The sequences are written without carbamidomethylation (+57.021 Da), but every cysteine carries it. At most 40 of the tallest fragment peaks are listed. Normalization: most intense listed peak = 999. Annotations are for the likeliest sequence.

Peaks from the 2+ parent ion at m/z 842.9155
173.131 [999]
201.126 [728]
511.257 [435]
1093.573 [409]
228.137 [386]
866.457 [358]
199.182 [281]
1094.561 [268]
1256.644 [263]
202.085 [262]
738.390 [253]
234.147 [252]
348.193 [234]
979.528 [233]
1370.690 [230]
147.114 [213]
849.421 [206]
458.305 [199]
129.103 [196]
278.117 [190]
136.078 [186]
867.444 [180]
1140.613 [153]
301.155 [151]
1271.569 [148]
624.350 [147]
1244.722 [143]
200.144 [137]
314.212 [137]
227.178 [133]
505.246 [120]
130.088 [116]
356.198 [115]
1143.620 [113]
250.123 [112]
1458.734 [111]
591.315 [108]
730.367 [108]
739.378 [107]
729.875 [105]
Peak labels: y1+ 147.11; y10+ 1271.57; b2+ 202.09; b3+ 301.16; y1-H2O+ 129.10; y1-NH3+ 130.09; y3-NH3+ 314.21; immonium Y 136.08
Match: SNVLSSWCQYEALK
Estimated probability: 40%
Close rivals: anything else (60%)
Measured neutral mass: 1683.816 Da

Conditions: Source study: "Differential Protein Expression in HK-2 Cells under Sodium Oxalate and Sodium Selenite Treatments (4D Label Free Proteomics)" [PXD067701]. In terms of species, the sample is from Homo sapiens. Recorded for this sample: strain: HK-2; material: cells. Protein cleavage by trypsin. Fragmentation was carried out by HCD, with Q Exactive as the instrument.